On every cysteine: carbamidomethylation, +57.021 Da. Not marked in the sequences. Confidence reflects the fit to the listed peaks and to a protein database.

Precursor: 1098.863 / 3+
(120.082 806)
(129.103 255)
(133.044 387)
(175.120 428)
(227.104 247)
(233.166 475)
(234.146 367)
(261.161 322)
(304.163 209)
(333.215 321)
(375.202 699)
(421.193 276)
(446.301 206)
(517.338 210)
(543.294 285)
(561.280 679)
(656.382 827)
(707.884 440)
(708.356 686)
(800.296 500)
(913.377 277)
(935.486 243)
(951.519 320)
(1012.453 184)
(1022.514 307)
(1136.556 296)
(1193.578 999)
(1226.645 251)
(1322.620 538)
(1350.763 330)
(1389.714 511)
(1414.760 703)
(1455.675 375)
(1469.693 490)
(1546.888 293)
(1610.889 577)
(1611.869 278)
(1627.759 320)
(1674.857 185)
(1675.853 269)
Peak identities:
175.120  y_1 +R
304.163  y_2 +E
375.202  y_3 +A
561.280  y_4 +W
708.356  y_5 +F
935.486  y_7 +NL
1022.514  y_8 +S
1136.556  y_9 +N
1193.578  y_10 +G
1322.620  y_11 +E
1469.693  y_12 +F
1627.759  y_14 +SA
543.294  b_4
656.382  b_5 +L
1455.675  b_12
227.104  internal PE
233.166  internal LF-CO
261.161  internal LF
120.082  immonium F
Top hit: KEWVLPEIDDDDIVSAFEGNSNLFWAER - 0.99
Modified residues: none
Theoretical neutral mass: 3293.5517 Da
Explained intensity: 56%
Bonds covered: 15 of 27
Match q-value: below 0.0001
Observed mass: 3293.567 Da
Order taken from the database: K1-V4, P6-D12, I13-V14, S15-A16, N22-L23

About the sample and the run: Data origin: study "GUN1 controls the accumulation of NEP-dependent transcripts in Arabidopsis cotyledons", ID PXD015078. The specimen is from Arabidopsis thaliana. The sample: strain: Col-0; genotype: wild type; material: seedlings (cotyledons); treatment: lincomycin; time: 6 days after sowing; extract: soluble protein fraction. Digest: trypsin. Spectra were acquired on Q Exactive.